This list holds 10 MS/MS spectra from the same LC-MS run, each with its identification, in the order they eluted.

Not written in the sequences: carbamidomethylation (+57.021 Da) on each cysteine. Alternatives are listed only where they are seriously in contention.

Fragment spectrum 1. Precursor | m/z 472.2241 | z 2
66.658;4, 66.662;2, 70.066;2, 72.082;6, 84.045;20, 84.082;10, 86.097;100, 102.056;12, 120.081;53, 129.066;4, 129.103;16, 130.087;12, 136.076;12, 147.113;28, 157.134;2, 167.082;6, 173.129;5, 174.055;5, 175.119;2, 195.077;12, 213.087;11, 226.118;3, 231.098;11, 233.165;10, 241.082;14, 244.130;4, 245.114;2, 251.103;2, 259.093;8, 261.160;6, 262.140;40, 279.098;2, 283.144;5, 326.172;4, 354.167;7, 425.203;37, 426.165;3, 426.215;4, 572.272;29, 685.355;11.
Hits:
1. EELFYDK [very strong, 99%]
Mass error: +0.2 ppm | Matched intensity: 85% | Backbone bonds with an ion: 5 of 6 | Observed mass: 942.434 Da | Residues the ladder does not order: none
Peak labels: y1 = 147.113; y2 = 262.140; y3 = 425.203; y4 = 572.272; y5 = 685.355; b2 = 259.093; y1-18 = 129.103; y1-17 = 130.087; y2-18 = 244.130; y2-17 = 245.114; b2-18 = 241.082; b3-18 = 354.167; a1 = 102.056; a2 = 231.098; int(LF-28) = 233.165; int(YD-28) = 251.103; int(LF) = 261.160; int(YD) = 279.098; int(FYD) = 426.165; imm E-18 = 84.045; imm K-17 = 84.082; imm L/I = 86.097; imm F = 120.081; imm Y = 136.076

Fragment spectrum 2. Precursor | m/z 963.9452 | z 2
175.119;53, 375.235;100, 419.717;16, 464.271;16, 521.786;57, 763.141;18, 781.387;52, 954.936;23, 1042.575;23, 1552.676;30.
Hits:
1. YSDEFAGDDRPALDSLR [strong, 90%]
Mass error: +0.2 ppm | Matched intensity: 91% | Backbone bonds with an ion: 5 of 16 | Observed mass: 1925.876 Da | Residues the ladder does not order: Y1-D3, E4-D8, R10-D14, S15-L16
Peak labels: y1 = 175.119; y3 = 375.235; y8(2+) = 464.271; y9 = 1042.575; y9(2+) = 521.786; y14(2+) = 781.387; b14 = 1552.676; prec-18(2+) = 954.936

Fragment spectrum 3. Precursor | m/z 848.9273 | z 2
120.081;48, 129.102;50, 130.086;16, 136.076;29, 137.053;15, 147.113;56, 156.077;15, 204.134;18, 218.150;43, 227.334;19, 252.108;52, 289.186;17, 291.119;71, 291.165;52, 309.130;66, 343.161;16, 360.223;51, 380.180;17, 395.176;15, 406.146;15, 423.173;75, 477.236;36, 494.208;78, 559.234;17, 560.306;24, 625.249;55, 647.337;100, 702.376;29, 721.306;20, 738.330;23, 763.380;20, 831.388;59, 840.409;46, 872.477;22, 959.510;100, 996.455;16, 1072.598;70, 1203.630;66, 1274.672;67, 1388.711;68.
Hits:
1. GNHNAMLSGIAAAEAAAK [very strong, 99%]
Mass error: +2.2 ppm | Matched intensity: 74% | Backbone bonds with an ion: 13 of 17 | Observed mass: 1695.840 Da | Residues the ladder does not order: G1-N2, G9-I10, A13-E14
Peak labels: y1 = 147.113; y2 = 218.150; y3 = 289.186; y4 = 360.223; y6 = 560.306; y8 = 702.376; y10 = 872.477; y11 = 959.510; y12 = 1072.598; y13 = 1203.630; y14 = 1274.672; y15 = 1388.711; y16(2+) = 763.380; b3 = 309.130; b4 = 423.173; b5 = 494.208; b6 = 625.249; b7 = 738.330; y1-18 = 129.102; y1-17 = 130.086; b3-18 = 291.119; b4-17 = 406.146; b7-17 = 721.306; a4 = 395.176; prec-17(2+) = 840.409; int(NH) = 252.108; int(AAAE) = 343.161

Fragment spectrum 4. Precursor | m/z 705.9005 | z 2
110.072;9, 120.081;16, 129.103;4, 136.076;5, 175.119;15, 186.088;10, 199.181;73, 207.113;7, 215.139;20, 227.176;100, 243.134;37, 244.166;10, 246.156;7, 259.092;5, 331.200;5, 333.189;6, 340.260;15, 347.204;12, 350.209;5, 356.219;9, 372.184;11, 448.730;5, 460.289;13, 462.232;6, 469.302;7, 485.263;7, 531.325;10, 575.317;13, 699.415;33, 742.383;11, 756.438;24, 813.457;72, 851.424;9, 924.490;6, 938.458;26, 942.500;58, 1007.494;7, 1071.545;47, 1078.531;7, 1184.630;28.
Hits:
1. LLLEEGGPAALTAR [very strong, 99%]
Mass error: -1.0 ppm | Matched intensity: 78% | Backbone bonds with an ion: 11 of 13 | Observed mass: 1409.786 Da | Residues the ladder does not order: P8-A9
Peak labels: y1 = 175.119; y2 = 246.156; y3 = 347.204; y4 = 460.289; y5 = 531.325; y7 = 699.415; y7(2+) = 350.209; y8 = 756.438; y9 = 813.457; y10 = 942.500; y11 = 1071.545; y12 = 1184.630; b2 = 227.176; b3 = 340.260; b4 = 469.302; y10-18 = 924.490; a2 = 199.181; int(LT) = 215.139; int(LE) = 243.134; int(EE) = 259.092; int(LLE) = 356.219; int(LLEE) = 485.263
Further peaks fit a co-eluting peptide: ANISHLADGQAVSFEIETGR, 3+, precursor 705.69. Ions: b2 = 186.088; y3 = 333.189; y4 = 462.232; y5 = 575.317; y7 = 851.424; y8 = 938.458; b10 = 1007.494; b11 = 1078.531

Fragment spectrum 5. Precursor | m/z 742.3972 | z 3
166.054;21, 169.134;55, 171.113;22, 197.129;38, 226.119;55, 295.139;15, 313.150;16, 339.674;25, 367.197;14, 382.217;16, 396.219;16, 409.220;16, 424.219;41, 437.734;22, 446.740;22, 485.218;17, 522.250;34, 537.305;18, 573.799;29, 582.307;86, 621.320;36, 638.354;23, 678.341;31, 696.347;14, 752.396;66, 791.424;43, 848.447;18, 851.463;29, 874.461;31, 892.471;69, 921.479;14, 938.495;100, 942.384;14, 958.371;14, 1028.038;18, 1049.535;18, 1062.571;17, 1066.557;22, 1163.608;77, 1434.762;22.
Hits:
1. GIPVMGHVGLTPQSVNTLGGYK [very strong, 99%]
Mass error: +1.1 ppm | Matched intensity: 74% | Backbone bonds with an ion: 12 of 21 | Observed mass: 2224.170 Da | Residues the ladder does not order: G1-I2, P3-V8, L10-T11, G20-K22
Peak labels: y3 = 367.197; y4 = 424.219; y5 = 537.305; y6 = 638.354; y7 = 752.396; y8 = 851.463; y9 = 938.495; y10 = 1066.557; y11 = 1163.608; y11(2+) = 582.307; y14 = 1434.762; y20(2+) = 1028.038; b2 = 171.113; b8 = 791.424; b8(2+) = 396.219; b9 = 848.447; b11 = 1062.571; y6-17 = 621.320; y10-17 = 1049.535; y11-17(2+) = 573.799; int(PV-28) = 169.134; int(PV) = 197.129; int(PQ) = 226.119; int(PQS-18) = 295.139; int(PQS) = 313.150; int(PVMGH) = 522.250

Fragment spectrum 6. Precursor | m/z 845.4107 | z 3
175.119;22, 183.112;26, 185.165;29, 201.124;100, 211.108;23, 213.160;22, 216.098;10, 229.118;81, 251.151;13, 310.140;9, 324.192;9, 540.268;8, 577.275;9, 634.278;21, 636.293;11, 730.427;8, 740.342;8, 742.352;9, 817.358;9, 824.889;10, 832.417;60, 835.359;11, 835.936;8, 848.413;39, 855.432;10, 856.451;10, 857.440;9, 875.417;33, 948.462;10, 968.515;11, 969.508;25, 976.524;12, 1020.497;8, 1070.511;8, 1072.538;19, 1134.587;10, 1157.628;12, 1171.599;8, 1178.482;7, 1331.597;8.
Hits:
1. EVIDTNLTGLFNM[+15.9949]THPVWSGMR [strong, 90%]
Mass error: +0.4 ppm | Matched intensity: 59% | Backbone bonds with an ion: 8 of 21 | Observed mass: 2533.210 Da | Residues the ladder does not order: E1-V2, I3-L7, G9-F11, N12-M13, T14-H15, P16-V17, W18-M21
Peak labels: y1 = 175.119; y5 = 636.293; y7 = 832.417; y9 = 1070.511; y11 = 1331.597; y14(2+) = 824.889; y15(2+) = 875.417; b2 = 229.118; y5-17(2+) = 310.140; b2-18 = 211.108; b3-18 = 324.192; b5-18 = 540.268; a2 = 201.124; int(VI-28) = 185.165; int(VI) = 213.160; int(TN) = 216.098

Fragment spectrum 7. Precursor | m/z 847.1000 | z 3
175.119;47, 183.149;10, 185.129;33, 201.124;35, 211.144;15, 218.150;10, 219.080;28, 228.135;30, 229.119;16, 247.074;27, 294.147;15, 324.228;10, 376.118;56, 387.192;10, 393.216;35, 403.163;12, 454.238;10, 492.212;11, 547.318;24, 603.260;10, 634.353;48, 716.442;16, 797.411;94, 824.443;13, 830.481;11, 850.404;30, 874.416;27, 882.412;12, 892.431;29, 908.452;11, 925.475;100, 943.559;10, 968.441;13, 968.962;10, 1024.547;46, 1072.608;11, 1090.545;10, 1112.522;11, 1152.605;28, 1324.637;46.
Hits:
1. EMGFGVTVAPLIGDGAVQYSSTAIR [strong, 90%]
Mass error: -0.3 ppm | Matched intensity: 65% | Backbone bonds with an ion: 9 of 24 | Observed mass: 2538.278 Da | Residues the ladder does not order: E1-A9, P10-I12, G13-D14, G15-A16, S21-I24
Peak labels: y1 = 175.119; y5 = 547.318; y6 = 634.353; y7 = 797.411; y8 = 925.475; y9 = 1024.547; y11 = 1152.605; y13 = 1324.637; y16(2+) = 824.443; b9 = 892.431; y8-17 = 908.452; y8-18(2+) = 454.238; b6-18 = 603.260; b9-18 = 874.416; int(PL-28) = 183.149; int(AI) = 185.129; int(VT) = 201.124; int(PL) = 211.144; int(VQ) = 228.135; int(PLI) = 324.228

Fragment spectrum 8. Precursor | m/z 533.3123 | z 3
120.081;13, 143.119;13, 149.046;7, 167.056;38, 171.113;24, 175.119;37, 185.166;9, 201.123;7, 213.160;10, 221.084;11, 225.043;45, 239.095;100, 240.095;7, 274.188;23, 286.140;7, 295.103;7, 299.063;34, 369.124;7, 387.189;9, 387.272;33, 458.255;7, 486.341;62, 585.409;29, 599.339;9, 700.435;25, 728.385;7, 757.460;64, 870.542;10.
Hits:
1. VASDLLELGDVVLVR [very strong, 99%]
Mass error: +4.0 ppm | Matched intensity: 57% | Backbone bonds with an ion: 10 of 14 | Observed mass: 1596.915 Da | Residues the ladder does not order: V1-A2, S3-L6
Peak labels: y1 = 175.119; y2 = 274.188; y3 = 387.272; y4 = 486.341; y5 = 585.409; y6 = 700.435; y7 = 757.460; y8 = 870.542; b2 = 171.113; b6 = 599.339; b7 = 728.385; a2 = 143.119; int(VL-28) = 185.166; int(VL) = 213.160; int(LGD) = 286.140; int(ASDL) = 387.189

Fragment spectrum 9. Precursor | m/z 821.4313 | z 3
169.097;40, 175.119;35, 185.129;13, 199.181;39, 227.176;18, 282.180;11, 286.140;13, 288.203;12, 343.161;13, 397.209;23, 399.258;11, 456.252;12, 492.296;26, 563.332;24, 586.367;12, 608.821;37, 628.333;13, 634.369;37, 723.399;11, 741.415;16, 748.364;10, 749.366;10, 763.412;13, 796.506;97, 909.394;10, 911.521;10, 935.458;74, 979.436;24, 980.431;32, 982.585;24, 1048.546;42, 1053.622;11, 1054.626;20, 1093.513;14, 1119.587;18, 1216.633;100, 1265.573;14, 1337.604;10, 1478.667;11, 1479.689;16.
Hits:
1. LINDLTALGYATPALDGEAAGFLR [strong, 90%]
Mass error: -5.4 ppm | Matched intensity: 66% | Backbone bonds with an ion: 14 of 23 | Observed mass: 2461.272 Da | Residues the ladder does not order: N3-D4, L5-A7, L8-G9, Y10-T12, D16-G17, G21-F22
Peak labels: y1 = 175.119; y2 = 288.203; y4 = 492.296; y5 = 563.332; y6 = 634.369; y7 = 763.412; y9 = 935.458; y10 = 1048.546; y11 = 1119.587; y12 = 1216.633; y12(2+) = 608.821; b2 = 227.176; b4 = 456.252; b7 = 741.415; b9 = 911.521; b7-18 = 723.399; a2 = 199.181; int(PA) = 169.097; int(AL) = 185.129; int(PAL) = 282.180; int(LDG) = 286.140; int(IND) = 343.161; int(PALD) = 397.209; int(LTAL) = 399.258

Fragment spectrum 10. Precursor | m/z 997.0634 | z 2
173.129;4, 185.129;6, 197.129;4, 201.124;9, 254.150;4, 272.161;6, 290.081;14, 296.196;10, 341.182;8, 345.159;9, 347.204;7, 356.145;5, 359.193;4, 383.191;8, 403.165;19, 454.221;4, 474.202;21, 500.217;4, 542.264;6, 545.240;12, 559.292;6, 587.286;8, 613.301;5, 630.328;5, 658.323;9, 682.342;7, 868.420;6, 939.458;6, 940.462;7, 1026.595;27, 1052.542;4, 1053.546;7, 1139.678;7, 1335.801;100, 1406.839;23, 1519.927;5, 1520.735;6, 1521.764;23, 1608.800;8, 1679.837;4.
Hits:
1. ALCELAPVIPVLVVGDATR [strong, 90%]
Mass error: +2.2 ppm | Matched intensity: 62% | Backbone bonds with an ion: 8 of 18 | Observed mass: 1992.112 Da | Residues the ladder does not order: A1-L2, P7-V8, P10-D16, A17-R19
Peak labels: y3 = 347.204; y10 = 1026.595; y11 = 1139.678; y13 = 1335.801; y14 = 1406.839; y15 = 1519.927; b2 = 185.129; b3 = 345.159; b4 = 474.202; b5 = 587.286; b6 = 658.323; a5 = 559.292; a6 = 630.328; int(PV) = 197.129; int(CE) = 290.081; int(LCE) = 403.165
Further peaks fit a co-eluting peptide: ISLASPEEILAWSYGEVK, 2+, precursor 996.52. Ions: b2 = 201.124; y6 = 682.342; y7 = 868.420; y8 = 939.458; y9 = 1052.542

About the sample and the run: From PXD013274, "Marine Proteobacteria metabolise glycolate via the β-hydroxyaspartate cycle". Origin (species): Paracoccus denitrificans PD1222. Mid-exponential cells in minimal medium with succinate or glycolate; SDS lysis with heat and sonication, TCEP reduction, iodoacetamide alkylation, SP3 cleanup, trypsin digestion, C18 desalting; LC-MS/MS on Q Exactive. Conditions of this sample: strain: PD1222; material: cells; time: mid-exponential phase; extract: SDS lysate, tryptic peptides (SP3). The sample was digested using trypsin. The experiment used Q Exactive as its mass spectrometer.